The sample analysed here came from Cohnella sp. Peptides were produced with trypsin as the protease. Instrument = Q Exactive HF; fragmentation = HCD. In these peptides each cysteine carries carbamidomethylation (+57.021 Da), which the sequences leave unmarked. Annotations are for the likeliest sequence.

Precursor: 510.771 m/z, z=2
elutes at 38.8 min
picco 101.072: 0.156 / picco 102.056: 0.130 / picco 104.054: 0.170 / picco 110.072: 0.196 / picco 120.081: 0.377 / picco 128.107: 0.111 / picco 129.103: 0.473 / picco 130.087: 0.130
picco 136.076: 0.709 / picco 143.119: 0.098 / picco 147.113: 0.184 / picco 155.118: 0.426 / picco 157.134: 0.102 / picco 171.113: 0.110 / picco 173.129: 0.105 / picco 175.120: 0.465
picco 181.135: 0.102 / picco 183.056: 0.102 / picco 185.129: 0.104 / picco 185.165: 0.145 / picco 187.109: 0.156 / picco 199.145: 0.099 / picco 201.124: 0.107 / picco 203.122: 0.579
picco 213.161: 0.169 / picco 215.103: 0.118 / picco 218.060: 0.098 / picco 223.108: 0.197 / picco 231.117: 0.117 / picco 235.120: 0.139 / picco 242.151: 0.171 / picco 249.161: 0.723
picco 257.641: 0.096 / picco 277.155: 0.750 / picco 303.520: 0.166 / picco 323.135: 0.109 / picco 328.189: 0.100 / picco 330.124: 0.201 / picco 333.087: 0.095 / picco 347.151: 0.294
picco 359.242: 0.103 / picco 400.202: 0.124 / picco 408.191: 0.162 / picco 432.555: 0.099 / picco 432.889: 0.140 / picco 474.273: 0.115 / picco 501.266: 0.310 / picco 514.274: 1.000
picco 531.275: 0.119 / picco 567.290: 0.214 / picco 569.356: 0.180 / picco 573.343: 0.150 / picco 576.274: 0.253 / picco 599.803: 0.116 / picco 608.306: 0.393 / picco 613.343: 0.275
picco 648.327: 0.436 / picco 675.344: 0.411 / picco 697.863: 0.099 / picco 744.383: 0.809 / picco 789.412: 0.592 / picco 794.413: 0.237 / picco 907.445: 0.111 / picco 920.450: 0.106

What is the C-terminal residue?
The residue is arginine (R).

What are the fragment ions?
175.12 = y1 +R, 514.27 = y4 +PQN, 257.64 = y4^2, 613.34 = y5 +V, 744.38 = y6 +M, 907.45 = y7 +Y, 277.16 = b2 +LY, 249.16 = a2, 101.07 = immonium Q, 104.05 = immonium M, 136.08 = immonium Y

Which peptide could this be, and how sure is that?
LYMVPQNR
Chance of being right: 99%

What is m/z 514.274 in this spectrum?
That peak, m/z 514.274, is y4: the last 4 residues (PQNR), charge 1+.

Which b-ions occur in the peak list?
b2.

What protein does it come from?
ABC transporter substrate-binding protein (KB449_32955, A0ABT6TSF5, Cohnella hashimotonis), residues 181 to 188.